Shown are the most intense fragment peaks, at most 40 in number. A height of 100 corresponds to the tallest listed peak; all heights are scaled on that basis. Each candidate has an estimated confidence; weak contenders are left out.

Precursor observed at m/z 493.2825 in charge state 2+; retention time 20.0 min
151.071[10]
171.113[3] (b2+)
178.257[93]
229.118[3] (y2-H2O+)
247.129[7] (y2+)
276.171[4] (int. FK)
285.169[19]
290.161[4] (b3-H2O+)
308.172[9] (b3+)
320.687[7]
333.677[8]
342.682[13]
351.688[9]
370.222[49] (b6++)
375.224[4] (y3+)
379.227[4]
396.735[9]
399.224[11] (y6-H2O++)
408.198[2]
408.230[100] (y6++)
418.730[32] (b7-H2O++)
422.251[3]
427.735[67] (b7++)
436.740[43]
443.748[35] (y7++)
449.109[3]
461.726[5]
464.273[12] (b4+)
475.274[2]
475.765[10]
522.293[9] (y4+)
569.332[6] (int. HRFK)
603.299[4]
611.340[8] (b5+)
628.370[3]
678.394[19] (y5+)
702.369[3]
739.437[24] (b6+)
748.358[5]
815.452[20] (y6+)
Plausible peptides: {"VAHRFKDL": "99%"}
PTMs: none
Formula: C45H72N14O11
Calculated monoisotopic mass: 984.5505 Da
Error: -0.1 ppm
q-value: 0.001
Protein: Albumin (ALB, P02768)
Protein positions: 31-38
Organism: Homo sapiens
Observed mass: 984.550 Da
Order not fixed by the main ion series: none

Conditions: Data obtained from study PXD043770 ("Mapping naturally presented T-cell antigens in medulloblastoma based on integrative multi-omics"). Sample origin: Homo sapiens. Tissue lysed in CHAPS buffer; HLA-I (W6/32) and HLA-II (Tü39/L243) immunoaffinity purification, TFA elution, ultrafiltration; some ZipTip C18 desalted, others direct injection; label-free DDA on Orbitrap Fusion Lumos. The sample: material: brain tumor tissue; clinical group: medulloblastoma; extract: HLA class I immunoprecipitation (W6/32). Enzyme field: none; sample not digested. The peptide ions were fragmented by CID; the mass spectrometer was Orbitrap Fusion Lumos.